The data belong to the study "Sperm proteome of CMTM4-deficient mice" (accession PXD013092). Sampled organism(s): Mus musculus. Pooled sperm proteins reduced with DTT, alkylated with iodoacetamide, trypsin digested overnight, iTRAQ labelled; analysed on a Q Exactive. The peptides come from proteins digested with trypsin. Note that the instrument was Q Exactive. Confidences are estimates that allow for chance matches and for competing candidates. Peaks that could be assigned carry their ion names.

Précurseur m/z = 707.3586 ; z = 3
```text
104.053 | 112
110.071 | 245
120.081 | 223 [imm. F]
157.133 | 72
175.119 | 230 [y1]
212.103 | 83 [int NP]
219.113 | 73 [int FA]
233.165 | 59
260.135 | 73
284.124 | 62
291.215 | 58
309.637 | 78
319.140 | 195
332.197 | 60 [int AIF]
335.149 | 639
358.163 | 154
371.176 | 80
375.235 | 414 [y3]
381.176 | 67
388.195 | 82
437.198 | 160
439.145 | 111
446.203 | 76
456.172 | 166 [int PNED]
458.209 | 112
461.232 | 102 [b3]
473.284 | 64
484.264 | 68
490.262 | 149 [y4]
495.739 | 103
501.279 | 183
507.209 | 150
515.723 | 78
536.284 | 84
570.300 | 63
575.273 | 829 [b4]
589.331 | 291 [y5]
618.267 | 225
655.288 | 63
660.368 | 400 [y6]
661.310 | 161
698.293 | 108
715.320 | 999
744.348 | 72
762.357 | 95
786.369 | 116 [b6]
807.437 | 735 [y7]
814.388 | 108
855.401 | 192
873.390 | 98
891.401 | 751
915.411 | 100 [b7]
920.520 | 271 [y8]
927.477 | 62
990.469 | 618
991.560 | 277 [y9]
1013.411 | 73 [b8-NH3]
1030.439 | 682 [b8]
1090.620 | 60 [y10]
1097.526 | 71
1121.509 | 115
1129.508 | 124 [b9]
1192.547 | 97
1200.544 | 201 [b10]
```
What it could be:
1. (itraq4)-VGC(cam)NPNEDVAIFAVDSLR (99%)
Modified residues: an iTRAQ 4-plex tag on the N-terminus and carbamidomethylation on C3
Elemental formula: C88[13C]3H146N25[15N]O30S
Intensity explained: 44%
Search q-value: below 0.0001
Observed mass: 2119.054 Da
Stretches of unproven order: V1-C3, P5-N6, S16-L17